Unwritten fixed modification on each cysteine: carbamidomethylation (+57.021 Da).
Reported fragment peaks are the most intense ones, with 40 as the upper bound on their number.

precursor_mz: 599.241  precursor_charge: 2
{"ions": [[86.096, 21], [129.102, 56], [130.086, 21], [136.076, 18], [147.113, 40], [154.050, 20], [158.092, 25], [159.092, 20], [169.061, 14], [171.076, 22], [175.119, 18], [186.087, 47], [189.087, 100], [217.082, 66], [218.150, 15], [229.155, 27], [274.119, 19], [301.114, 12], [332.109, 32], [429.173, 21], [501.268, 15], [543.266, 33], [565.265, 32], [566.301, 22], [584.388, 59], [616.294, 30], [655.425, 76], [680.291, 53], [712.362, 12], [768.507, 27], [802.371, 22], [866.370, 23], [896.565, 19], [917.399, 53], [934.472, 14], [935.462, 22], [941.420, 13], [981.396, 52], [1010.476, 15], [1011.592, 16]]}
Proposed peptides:
* SEDWDAM[Oxidation]EAK (confidence 99%)
Molecular formula: C49H72N12O21S
Calculated mass: 1196.4656 Da
Backbone bonds with an ion: 6 of 9
Interpreted peaks: {"y1-H2O": 129.102, "y1-NH3": 130.086, "y1": 147.113, "immonium W": 159.092, "a2": 189.087, "b2": 217.082, "y2": 218.150, "b3": 332.109, "y5-CH4SO": 501.268, "y5": 565.265, "y6-CH4SO": 616.294, "y6": 680.291, "y7-CH4SO": 802.371, "y7": 866.370, "y8-CH4SO": 917.399, "y8": 981.396}
Probably mixed in: NADQIAPALRK, charge 2, m/z 598.84; its peaks: b2 186.087, b3 301.114, b4 429.173, y5 584.388, y6 655.425, y7 768.507, y8 896.565, y9 1011.592

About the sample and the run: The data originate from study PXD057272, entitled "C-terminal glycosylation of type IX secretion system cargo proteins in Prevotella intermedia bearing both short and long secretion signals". Organism: Prevotella intermedia ATCC 25611 = DSM 20706. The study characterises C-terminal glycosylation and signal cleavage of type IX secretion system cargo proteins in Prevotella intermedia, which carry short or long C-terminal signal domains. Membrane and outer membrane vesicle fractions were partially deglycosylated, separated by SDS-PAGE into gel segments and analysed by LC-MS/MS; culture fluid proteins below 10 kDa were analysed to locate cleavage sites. Recorded for this sample: strain: ATCC 25611; medium: brain-heart infusion and tryptic soy broth with hemin, vitamin K and cysteine; time: 24 h growth. Digestion: trypsin. Note that the instrument was Orbitrap Fusion Lumos.